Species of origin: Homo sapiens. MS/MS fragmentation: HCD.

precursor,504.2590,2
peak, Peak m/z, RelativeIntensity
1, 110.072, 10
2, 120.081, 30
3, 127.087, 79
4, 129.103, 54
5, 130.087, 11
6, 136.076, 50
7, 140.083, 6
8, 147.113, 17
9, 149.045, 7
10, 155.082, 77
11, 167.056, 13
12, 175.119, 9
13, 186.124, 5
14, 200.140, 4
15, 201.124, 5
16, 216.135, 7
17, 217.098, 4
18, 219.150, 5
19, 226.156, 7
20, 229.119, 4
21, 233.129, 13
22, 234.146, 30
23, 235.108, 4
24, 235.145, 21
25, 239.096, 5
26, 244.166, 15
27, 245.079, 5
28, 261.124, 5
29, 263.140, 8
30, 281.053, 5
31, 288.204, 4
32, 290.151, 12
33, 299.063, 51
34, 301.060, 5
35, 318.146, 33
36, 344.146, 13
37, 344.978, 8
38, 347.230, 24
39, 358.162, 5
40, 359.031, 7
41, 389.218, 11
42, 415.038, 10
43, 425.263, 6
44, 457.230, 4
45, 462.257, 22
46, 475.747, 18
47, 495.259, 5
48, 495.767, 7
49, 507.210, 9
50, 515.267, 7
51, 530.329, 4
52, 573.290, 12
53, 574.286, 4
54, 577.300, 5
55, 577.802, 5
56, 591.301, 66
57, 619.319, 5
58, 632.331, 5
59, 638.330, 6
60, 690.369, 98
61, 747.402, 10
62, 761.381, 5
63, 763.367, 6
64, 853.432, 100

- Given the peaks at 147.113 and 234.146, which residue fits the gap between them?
  Subtraction gives 87.033, which matches the residue mass of serine (S) (87.032).

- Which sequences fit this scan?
  1. GPYVEDLSK | 99%

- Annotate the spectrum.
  {"y1": 147.11, "y2": 234.15, "y3": 347.23, "y4": 462.26, "y5": 591.30, "y6": 690.37, "y7": 853.43, "y8²⁺": 475.75, "b2": 155.08, "b3": 318.15, "y1-H2O": 129.10, "y1-NH3": 130.09, "y2-H2O": 216.14, "y5-H2O": 573.29, "a2": 127.09, "a3": 290.15, "internal LS": 201.12, "internal VE": 229.12, "internal PY-CO": 233.13, "internal YV-CO": 235.15, "internal ED": 245.08, "internal PY": 261.12, "internal YV": 263.14, "internal VED": 344.15, "internal EDL": 358.16, "internal VEDL": 457.23, "internal YVED": 507.21, "immonium Y": 136.08}

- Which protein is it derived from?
  Kinesin-like protein KIF1A (KIF1A, Q12756), residues 175 to 183 (not unique: other genes encoding it, 2).